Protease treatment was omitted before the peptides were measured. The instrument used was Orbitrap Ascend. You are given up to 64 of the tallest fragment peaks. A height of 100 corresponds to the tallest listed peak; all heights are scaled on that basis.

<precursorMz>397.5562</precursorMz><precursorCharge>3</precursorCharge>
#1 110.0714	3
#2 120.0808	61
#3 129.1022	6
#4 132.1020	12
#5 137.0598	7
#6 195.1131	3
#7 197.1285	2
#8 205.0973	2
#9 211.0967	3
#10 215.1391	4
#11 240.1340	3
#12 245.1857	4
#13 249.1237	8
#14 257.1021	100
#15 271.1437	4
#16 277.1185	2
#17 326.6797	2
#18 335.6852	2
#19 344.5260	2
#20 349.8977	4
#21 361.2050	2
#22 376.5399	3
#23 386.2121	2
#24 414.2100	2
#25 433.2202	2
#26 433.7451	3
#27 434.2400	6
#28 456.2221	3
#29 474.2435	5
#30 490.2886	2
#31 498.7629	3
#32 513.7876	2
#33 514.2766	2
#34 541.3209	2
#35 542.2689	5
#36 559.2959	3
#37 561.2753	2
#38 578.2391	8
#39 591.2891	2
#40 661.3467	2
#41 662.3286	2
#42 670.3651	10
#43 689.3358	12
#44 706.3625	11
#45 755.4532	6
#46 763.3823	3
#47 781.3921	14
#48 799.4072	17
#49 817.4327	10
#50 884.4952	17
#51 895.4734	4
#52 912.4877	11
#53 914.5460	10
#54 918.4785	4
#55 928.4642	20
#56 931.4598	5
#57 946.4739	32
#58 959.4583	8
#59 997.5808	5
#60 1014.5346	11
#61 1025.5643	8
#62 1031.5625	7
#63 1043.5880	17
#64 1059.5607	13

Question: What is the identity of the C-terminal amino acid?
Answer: Leucine or isoleucine [L/I].

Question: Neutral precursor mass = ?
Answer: 1189.647 Da; that is (m/z − 1.00728) times 3.

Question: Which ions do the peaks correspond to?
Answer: 132.1020 is y1, 245.1857 is y2, 914.5460 is y7, 1043.5880 is y8, 277.1185 is b2, 433.2202 is b3, 561.2753 is b4, 689.3358 is b5, 817.4327 is b6, 946.4739 is b7, 1059.5607 is b8, 1025.5643 is y8-H2O, 513.7876 is y8-NH3++, 928.4642 is b7-H2O, 249.1237 is a2, 661.3467 is a5, 918.4785 is a7, 1031.5625 is a8, 414.2100 is internal-ERQ, 541.3209 is internal-RQQK, 542.2689 is internal-ERQQ, 120.0808 is Imm-F

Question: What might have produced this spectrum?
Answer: FERQQKELL (secure)

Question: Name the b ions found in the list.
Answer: b2, b3, b4, b5, b6, b7 and b8.

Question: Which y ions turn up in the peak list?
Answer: y1, y2, y7 and y8.

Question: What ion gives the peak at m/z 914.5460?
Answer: The peak at m/z 914.5460 belongs to y7, i.e. the last 7 residues (RQQKELL), charge 1+.